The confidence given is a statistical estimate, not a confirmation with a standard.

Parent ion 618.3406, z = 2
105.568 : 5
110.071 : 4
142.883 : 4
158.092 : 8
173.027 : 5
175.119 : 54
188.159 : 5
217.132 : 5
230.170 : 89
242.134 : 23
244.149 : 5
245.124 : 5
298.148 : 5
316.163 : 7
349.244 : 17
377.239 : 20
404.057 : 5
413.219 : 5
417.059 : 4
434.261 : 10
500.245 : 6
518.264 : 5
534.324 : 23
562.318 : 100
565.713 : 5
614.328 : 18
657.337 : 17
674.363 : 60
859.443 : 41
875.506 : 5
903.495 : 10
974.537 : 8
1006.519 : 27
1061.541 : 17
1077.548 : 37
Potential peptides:
#1 [TMT6plex]-FGQPPFASR (99%)
Mods: a TMT 6/10/11-plex tag on the N-terminus
Calculated monoisotopic mass: 1234.6661 Da
Cleavages seen: 6 of 8
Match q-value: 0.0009
Protein match: Serine/threonine-protein kinase ULK3 (ULK3, Q6PHR2)
Residues: 208-216
Measured neutral mass: 1234.667 Da
Matched peaks: 175.119 = y1+ | 674.363 = y6+ | 859.443 = y8+ | 377.239 = b1+ | 434.261 = b2+ | 562.318 = b3+ | 903.495 = b6+ | 974.537 = b7+ | 158.092 = y1-NH3+ | 245.124 = y2-NH3+ | 316.163 = y3-NH3+ | 657.337 = y6-NH3+ | 349.244 = a1+ | 534.324 = a3+ | 413.219 = internal PPFA | 230.170 = cleaved tag

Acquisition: The sample was prepared from Homo sapiens. The sample: material: lysate mix of HEK293, K-562, HepG2 cells and placenta; method: kinobeads pull-down, TMT labelled. The protease used was trypsin.